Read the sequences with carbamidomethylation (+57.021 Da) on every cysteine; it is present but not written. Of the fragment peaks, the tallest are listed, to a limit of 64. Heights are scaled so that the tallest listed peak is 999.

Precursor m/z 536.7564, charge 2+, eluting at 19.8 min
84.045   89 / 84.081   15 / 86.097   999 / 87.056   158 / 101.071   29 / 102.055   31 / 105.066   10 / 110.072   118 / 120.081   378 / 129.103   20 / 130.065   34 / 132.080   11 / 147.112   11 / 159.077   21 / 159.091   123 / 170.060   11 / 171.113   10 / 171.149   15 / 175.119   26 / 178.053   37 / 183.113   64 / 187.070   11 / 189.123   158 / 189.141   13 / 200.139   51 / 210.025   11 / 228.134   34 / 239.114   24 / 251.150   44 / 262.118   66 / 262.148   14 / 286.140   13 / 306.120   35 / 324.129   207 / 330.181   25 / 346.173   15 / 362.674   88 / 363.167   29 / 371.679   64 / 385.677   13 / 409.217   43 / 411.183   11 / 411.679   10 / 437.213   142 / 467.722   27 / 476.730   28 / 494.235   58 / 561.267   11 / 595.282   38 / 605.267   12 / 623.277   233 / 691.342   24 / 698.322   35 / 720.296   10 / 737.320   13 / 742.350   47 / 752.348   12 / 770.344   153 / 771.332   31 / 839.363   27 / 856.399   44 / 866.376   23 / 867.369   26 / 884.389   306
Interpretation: GEHLGEFNLG - 99%
Intensity explained: 80%; Bonds covered: 7 of 9; Source protein: Phosphatidylserine decarboxylase proenzyme, mitochondrial (PISD, Q9UG56); Protein positions: 368-377; Species: Homo sapiens; Termini: one end was not made by the enzyme
Annotated peaks: 84.045 -> E-H2O immonium, 86.097 -> L/I immonium, 87.056 -> N immonium, 102.055 -> E immonium, 110.072 -> H immonium, 120.081 -> F immonium, 159.077 -> a2, 171.113 -> y2-H2O, 187.070 -> b2, 189.123 -> y2, 200.139 -> internal NL-CO, 228.134 -> internal NL, 251.150 -> internal HL, 262.118 -> internal FN, 286.140 -> y3-NH3, 306.120 -> b3-H2O, 324.129 -> b3, 385.677 -> b7 2+, 409.217 -> a4, 437.213 -> b4, 494.235 -> b5, 561.267 -> y5-H2O, 595.282 -> a6, 605.267 -> b6-H2O, 623.277 -> b6, 742.350 -> a7, 770.344 -> b7, 856.399 -> a8, 866.376 -> b8-H2O, 867.369 -> b8-NH3, 884.389 -> b8

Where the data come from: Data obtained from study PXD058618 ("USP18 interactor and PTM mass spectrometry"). Derived from Homo sapiens. The study asks which features make USP18 specific for deconjugating ISG15, by comparison with its inactive paralog USP41. For mass spectrometry, USP18 was expressed in HEK293T cells, pulled down by FLAG immunoprecipitation (with FLAG-tagged ISG15), and the USP18 gel band was analysed for interactors and post-translational modifications against a control pulldown. The sample: strain: HEK293T; material: cells (immunoprecipitate gel band); extract: anti-FLAG immunoprecipitation. Digest: trypsin. The instrument was Q Exactive HF, and the fragmentation method was HCD.